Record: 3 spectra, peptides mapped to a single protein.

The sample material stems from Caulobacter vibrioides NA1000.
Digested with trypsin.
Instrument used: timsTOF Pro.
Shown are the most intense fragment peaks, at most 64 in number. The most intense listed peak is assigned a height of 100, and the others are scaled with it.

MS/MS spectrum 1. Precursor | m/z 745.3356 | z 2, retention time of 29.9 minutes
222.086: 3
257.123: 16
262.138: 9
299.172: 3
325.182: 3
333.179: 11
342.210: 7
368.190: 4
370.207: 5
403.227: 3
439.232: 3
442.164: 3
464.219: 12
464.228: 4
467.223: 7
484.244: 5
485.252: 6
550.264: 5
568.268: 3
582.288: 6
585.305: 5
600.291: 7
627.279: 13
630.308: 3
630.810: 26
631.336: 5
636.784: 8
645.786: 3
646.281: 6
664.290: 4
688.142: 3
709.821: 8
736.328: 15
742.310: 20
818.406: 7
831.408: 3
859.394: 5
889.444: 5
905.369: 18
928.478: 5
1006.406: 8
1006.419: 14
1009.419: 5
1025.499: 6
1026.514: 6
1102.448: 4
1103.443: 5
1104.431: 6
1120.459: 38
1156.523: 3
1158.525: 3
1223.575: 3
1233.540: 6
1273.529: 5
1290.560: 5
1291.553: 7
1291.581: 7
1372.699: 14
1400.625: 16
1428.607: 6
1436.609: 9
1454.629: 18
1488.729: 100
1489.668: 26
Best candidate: AQGLNTYDYMADK
ID confidence: very strong
Annotation: 257.12 -> b3 | 262.14 -> y2 | 299.17 -> internal QGL | 333.18 -> y3 | 370.21 -> b4 | 464.22 -> y4 | 467.22 -> b5-NH3 | 484.24 -> b5 | 568.27 -> b6-NH3 | 585.31 -> b6 | 627.28 -> y5 | 636.78 -> y11-H2O++ | 645.79 -> y11++ | 709.82 -> y12++ | 736.33 -> precursor-H2O++ | 742.31 -> y6 | 905.37 -> y7 | 1006.42 -> y8 | 1009.42 -> b9-NH3 | 1102.45 -> y9-H2O | 1103.44 -> y9-NH3 | 1120.46 -> y9 | 1233.54 -> y10 | 1273.53 -> y11-NH3 | 1290.56 -> y11 | 1291.55 -> y11 iso1 | 1400.63 -> y12-H2O | 1489.67 -> precursor

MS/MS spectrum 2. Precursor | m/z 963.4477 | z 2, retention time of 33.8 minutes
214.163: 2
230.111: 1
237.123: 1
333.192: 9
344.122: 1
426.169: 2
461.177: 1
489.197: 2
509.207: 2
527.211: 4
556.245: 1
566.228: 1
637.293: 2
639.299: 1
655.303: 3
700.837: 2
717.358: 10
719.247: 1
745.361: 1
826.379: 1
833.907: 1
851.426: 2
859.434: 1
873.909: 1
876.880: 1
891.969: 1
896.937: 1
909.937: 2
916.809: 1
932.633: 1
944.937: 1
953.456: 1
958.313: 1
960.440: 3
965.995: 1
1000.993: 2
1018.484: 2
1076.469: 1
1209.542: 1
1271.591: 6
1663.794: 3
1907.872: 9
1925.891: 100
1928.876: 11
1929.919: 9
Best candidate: FDYTKPVDGADPATDWK
ID confidence: very strong
Annotation: 333.19 -> y2 | 426.17 -> b3 | 509.21 -> b4-H2O | 527.21 -> b4 | 637.29 -> b5-H2O | 655.30 -> b5 | 717.36 -> y6 | 851.43 -> b7 | 960.44 -> y9 | 1209.54 -> b11 | 1271.59 -> y12 | 1663.79 -> y15 | 1925.89 -> precursor

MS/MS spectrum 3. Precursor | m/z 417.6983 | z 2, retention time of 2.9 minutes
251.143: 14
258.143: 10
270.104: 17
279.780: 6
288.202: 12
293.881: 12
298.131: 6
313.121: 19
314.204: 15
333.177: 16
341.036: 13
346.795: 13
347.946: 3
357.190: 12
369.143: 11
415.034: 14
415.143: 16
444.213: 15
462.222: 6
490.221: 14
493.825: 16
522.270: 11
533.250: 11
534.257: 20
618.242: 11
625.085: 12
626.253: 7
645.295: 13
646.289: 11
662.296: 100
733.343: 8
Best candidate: TAEAEGEK
ID confidence: strong
Annotation: 258.14 -> y2-H2O | 333.18 -> y3 | 444.21 -> y4-H2O | 462.22 -> y4 | 533.25 -> y5 | 662.30 -> y6 | 733.34 -> y7

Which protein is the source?
Chitooligosaccharide deacetylase (CCNA_01180, A0A0H3C7H9).

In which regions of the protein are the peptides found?
TAEAEGEK (83-90), FDYTKPVDGADPATDWK (400-416), AQGLNTYDYMADK (564-576).

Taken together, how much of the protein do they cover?
38 of 725 residues covered (5%).